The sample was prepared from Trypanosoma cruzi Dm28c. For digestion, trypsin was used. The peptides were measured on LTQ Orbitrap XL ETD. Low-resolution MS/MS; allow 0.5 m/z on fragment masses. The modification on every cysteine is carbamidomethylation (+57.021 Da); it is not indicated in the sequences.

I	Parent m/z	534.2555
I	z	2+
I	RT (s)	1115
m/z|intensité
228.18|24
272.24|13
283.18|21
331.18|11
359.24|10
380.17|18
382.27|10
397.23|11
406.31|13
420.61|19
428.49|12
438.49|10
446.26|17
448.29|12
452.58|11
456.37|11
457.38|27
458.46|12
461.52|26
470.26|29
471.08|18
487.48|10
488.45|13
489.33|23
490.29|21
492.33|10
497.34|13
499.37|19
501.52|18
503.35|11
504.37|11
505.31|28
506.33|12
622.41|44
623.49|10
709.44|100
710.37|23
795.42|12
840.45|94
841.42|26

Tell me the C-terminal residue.
Lysine (K)

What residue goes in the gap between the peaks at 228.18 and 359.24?
A difference of 131.06 is observed; it matches methionine (M), residue mass 131.04.

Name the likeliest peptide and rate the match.
#1 AGVMSSEGTTK (0.99)

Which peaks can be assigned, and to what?
228.18 is b3; 331.18 is a4 or y3-H2O; 359.24 is b4; 406.31 is y4; 446.26 is b5; 470.26 is y9^2+; 505.31 is a6; 622.41 is y6; 623.49 is y6 isotope; 709.44 is y7; 710.37 is y7 isotope; 840.45 is y8; 841.42 is y8 isotope